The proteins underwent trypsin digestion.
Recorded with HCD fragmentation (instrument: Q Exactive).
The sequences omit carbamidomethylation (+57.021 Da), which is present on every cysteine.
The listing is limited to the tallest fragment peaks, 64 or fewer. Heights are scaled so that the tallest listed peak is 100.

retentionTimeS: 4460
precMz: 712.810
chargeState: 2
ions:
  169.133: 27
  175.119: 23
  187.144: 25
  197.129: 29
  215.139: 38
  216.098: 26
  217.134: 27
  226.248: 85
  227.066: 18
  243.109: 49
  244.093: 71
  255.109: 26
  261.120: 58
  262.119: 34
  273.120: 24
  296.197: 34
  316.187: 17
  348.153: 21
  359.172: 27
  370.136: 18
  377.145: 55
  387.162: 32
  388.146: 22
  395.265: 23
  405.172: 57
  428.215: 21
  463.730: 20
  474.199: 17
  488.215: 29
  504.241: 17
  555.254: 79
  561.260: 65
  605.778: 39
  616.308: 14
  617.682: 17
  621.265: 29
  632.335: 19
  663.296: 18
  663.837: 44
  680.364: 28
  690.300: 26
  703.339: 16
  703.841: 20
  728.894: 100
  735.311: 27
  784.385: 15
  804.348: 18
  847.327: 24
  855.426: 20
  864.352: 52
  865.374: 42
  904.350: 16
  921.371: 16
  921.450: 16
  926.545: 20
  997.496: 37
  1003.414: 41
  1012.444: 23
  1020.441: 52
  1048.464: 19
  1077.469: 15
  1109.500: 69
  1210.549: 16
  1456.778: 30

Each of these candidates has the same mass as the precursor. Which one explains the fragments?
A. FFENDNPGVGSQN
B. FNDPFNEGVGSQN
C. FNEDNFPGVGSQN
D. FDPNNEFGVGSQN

It's B: FNDPFNEGVGSQN. b and y ions matched to peaks: 9 for A, 17 for B, 10 for C and 10 for D.

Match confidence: 0.99
Annotated peaks:
m/z 243.109: y2-18
m/z 244.093: y2-17
m/z 255.109: internal GSQ-18
m/z 261.120: y2
m/z 262.119: b2
m/z 273.120: internal GSQ
m/z 348.153: y3
m/z 359.172: internal PFN
m/z 377.145: b3
m/z 387.162: y4-18
m/z 388.146: y4-17
m/z 405.172: y4
m/z 474.199: b4
m/z 488.215: internal PFNE
m/z 504.241: y5
m/z 561.260: y6
m/z 621.265: b5
m/z 690.300: y7
m/z 735.311: b6
m/z 804.348: y8
m/z 847.327: b7-17
m/z 864.352: b7
m/z 904.350: b8-17
m/z 921.371: b8
m/z 1003.414: b9-17
m/z 1020.441: b9
m/z 1048.464: y10
m/z 1077.469: b10